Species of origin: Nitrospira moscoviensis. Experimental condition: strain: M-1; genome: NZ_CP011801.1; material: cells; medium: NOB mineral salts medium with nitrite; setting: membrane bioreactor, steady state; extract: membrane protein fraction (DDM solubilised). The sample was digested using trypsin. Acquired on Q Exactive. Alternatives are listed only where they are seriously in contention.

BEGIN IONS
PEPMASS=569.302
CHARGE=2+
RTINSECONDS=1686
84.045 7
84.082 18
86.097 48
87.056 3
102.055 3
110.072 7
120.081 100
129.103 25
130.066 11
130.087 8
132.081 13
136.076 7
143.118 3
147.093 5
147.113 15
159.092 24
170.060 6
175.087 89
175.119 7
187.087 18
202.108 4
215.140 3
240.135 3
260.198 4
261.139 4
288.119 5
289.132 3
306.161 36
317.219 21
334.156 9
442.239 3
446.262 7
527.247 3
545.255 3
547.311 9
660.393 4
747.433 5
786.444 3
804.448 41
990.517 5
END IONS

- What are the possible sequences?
  1) FWGSLTEGLK	firm

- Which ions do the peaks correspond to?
  147.113	y1
260.198	y2
317.219	y3
446.262	y4
547.311	y5
660.393	y6
747.433	y7
804.448	y8
334.156	b2
129.103	y1-H2O
130.087	y1-NH3
786.444	y8-H2O
306.161	a2
215.140	internal LT
288.119	internal TEG
84.045	E-H2O immonium
84.082	K-NH3 immonium
86.097	L/I immonium
102.055	E immonium
120.081	F immonium
159.092	W immonium

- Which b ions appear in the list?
  b2.

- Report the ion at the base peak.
  The peak at m/z 120.081 comes from F immonium, that is, the immonium ion of phenylalanine.

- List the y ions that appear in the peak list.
  y1, y2, y3, y4, y5, y6, y7 and y8.